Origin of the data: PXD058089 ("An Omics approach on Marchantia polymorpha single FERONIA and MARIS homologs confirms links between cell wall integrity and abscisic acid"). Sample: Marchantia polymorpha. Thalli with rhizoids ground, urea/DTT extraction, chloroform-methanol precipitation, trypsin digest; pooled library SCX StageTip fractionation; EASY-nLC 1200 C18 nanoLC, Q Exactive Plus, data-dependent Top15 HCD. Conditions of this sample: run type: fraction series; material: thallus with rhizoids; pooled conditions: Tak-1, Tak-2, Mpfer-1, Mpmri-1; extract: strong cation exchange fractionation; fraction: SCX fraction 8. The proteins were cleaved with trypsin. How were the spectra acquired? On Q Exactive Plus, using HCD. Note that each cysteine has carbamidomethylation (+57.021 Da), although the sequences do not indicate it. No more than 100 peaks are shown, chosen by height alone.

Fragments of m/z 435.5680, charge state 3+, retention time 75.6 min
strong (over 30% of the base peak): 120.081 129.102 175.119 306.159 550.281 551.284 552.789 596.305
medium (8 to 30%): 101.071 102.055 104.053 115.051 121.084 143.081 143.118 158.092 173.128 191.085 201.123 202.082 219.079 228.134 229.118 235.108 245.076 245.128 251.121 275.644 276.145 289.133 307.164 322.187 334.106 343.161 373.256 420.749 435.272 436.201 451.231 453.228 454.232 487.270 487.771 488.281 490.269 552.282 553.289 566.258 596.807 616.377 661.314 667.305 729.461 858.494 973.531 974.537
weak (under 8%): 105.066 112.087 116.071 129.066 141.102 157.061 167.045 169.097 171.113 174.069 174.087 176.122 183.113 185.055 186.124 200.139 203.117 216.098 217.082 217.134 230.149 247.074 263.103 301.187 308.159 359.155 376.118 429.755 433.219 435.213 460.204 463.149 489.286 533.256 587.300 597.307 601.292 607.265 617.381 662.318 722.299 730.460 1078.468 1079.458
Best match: LSMDELKDVVR [very strong]
Error: +1.2 ppm
Backbone bonds with an ion: 9 of 10
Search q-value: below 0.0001
Protein's organism: Marchantia polymorpha
Measured neutral mass: 1303.682 Da
Order not fixed by the main ion series: none
Fragment assignments: 102.055 immonium E | 104.053 immonium M | 112.087 immonium R-NH3 | 158.092 y1-NH3 | 173.128 a2 | 175.119 y1 | 176.122 y1 M+1 | 183.113 b2-H2O | 201.123 b2 | 334.106 SMD internal | 373.256 y3 | 376.118 MDE internal | 420.749 y7-H2O(2+) | 429.755 y7(2+) | 463.149 SMDE internal | 487.270 y8(2+) | 487.771 y8(2+) M+1 | 488.281 y4 | 489.286 y4 M+1 | 552.789 y9(2+) | 553.289 y9(2+) M+1 | 587.300 y10-H2O(2+) | 596.305 y10(2+) | 596.807 y10(2+) M+1 | 597.307 y10(2+) M+2 | 616.377 y5 | 617.381 y5 M+1 | 729.461 y6 | 730.460 y6 M+1 | 973.531 y8 | 974.537 y8 M+1